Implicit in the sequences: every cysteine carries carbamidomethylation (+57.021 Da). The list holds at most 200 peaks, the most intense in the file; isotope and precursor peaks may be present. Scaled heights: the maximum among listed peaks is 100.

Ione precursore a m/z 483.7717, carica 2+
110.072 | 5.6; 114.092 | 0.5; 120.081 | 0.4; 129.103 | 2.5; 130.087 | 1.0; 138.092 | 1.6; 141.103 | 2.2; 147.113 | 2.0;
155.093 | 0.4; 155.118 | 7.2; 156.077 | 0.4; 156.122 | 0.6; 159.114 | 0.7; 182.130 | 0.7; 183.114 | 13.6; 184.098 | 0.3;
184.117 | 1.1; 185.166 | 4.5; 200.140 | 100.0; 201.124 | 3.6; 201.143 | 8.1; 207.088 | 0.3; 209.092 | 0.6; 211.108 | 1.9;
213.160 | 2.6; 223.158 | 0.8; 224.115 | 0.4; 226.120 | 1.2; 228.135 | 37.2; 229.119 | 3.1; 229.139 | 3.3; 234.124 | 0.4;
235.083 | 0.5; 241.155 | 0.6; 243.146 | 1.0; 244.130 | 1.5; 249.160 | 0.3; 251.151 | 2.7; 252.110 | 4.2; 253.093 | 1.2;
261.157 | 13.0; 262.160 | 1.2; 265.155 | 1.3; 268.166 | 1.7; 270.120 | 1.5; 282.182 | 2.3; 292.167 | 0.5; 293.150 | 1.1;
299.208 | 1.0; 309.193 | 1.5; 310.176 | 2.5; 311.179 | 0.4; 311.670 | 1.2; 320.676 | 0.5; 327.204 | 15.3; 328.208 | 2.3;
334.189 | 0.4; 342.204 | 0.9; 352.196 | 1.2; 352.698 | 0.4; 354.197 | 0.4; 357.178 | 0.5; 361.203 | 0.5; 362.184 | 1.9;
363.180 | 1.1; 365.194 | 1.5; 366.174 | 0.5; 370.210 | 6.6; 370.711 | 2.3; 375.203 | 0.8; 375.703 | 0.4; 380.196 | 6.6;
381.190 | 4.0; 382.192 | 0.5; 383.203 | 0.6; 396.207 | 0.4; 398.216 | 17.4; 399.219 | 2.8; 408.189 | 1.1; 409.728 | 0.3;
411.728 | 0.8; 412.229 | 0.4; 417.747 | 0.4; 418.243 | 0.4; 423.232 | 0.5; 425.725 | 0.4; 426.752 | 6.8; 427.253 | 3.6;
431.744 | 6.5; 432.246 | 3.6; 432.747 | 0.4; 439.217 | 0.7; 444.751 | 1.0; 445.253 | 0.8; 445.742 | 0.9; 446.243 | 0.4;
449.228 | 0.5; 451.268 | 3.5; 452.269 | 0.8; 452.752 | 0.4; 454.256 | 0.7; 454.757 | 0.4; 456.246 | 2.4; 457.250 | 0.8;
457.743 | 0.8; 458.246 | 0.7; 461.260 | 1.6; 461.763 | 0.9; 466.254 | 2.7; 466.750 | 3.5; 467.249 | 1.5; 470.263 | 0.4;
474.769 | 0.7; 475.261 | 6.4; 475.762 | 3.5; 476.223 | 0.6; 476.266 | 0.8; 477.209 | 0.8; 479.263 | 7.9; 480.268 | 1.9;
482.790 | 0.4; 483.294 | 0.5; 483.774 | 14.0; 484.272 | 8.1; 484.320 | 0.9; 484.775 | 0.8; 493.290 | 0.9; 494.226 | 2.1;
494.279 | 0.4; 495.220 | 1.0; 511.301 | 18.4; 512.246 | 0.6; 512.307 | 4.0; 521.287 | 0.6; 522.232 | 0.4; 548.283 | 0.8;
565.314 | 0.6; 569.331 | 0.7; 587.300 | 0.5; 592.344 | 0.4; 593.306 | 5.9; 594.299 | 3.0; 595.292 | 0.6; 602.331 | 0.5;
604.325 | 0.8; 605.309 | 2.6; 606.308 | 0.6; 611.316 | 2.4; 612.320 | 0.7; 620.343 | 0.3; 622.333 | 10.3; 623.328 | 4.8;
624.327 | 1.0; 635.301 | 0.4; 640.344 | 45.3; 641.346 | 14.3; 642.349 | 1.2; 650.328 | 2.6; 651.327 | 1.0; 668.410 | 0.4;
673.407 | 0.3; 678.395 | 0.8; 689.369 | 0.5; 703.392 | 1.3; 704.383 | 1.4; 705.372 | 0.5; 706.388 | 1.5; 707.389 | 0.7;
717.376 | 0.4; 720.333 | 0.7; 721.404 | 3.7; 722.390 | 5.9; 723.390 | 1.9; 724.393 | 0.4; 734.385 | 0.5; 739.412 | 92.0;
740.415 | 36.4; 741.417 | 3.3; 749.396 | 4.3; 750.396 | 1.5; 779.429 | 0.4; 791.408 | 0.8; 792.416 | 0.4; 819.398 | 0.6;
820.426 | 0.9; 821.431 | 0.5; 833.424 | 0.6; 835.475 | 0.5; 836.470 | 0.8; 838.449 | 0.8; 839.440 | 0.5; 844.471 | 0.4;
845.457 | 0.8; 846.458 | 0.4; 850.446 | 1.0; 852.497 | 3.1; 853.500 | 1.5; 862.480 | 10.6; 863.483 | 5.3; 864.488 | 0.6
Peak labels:
- imm(H), 110.072
- y_1-H2O+, 129.103
- y_1-NH3+, 130.087
- y_1+, 147.113
- int LV-CO, 185.166
- a_2+, 200.140
- int VE-CO, 201.124
- a_2+ isotope, 201.143
- b_2-NH3+, 211.108
- int LV, 213.160
- int LH-CO, 223.158
- int HN-CO, 224.115
- b_2+, 228.135
- int VE, 229.119
- b_2+ isotope, 229.139
- y_2-H2O+, 243.146
- y_2-NH3+, 244.130
- int LH, 251.151
- int HN, 252.110
- y_2+, 261.157
- y_2+ isotope, 262.160
- a_3+, 299.208
- b_3-H2O+, 309.193
- b_3-NH3+, 310.176
- b_3-NH3+ isotope, 311.179
- y_5-H2O++, 311.670
- y_5++, 320.676
- b_3+, 327.204
- b_3+ isotope, 328.208
- int LVE, 342.204
- y_6-H2O++, 361.203
- int ELH-H2O, 362.184
- int LHN, 365.194
- y_6++, 370.210
- y_6++ isotope, 370.711
- int ELH, 380.196
- y_3-NH3+, 381.190
- y_3-NH3+ isotope, 382.192
- y_3+, 398.216
- y_3+ isotope, 399.219
- y_7-H2O++, 417.747
- y_7-NH3++, 418.243
- y_7++, 426.752
- y_7++ isotope, 427.253
- b_4-NH3+, 439.217
- b_4+, 456.246
- b_4+ isotope, 457.250
- p-H2O++, 474.769
- p-NH3++, 475.261
- p-NH3++ isotope, 475.762
- p-NH3++ 2nd isotope, 476.266
- int VELH, 479.263
- int VELH isotope, 480.268
- p++, 483.774
- p++ isotope, 484.272
- p++ 2nd isotope, 484.775
- y_4-H2O+, 493.290
- y_4-NH3+, 494.279
- y_4+, 511.301
- y_4+ isotope, 512.307
- b_5+, 569.331
- y_5-H2O+, 622.333
- y_5+, 640.344
- y_5+ isotope, 641.346
- y_5+ 2nd isotope, 642.349
- a_6+, 678.395
- b_6-NH3+, 689.369
- b_6+, 706.388
- b_6+ isotope, 707.389
- y_6-H2O+, 721.404
- y_6-NH3+, 722.390
- y_6-NH3+ isotope, 723.390
- y_6-NH3+ 2nd isotope, 724.393
- y_6+, 739.412
- y_6+ isotope, 740.415
- y_6+ 2nd isotope, 741.417
- b_7+, 820.426
- b_7+ isotope, 821.431
- y_7-NH3+, 835.475
- y_7+, 852.497
- y_7+ isotope, 853.500
Candidate: NLVELHNK
Confidence: firm, 99%
Chemical formula: C42H71N13O13 | Error: -0.6 ppm | Bond coverage: 7 of 7 | Protein match: Tubby-related protein 3 (TULP3, O75386) | Protein's organism: Homo sapiens | Order not fixed by the main ion series: none

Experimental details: The sample was sourced from Homo sapiens. The experiment used HCD for fragmentation.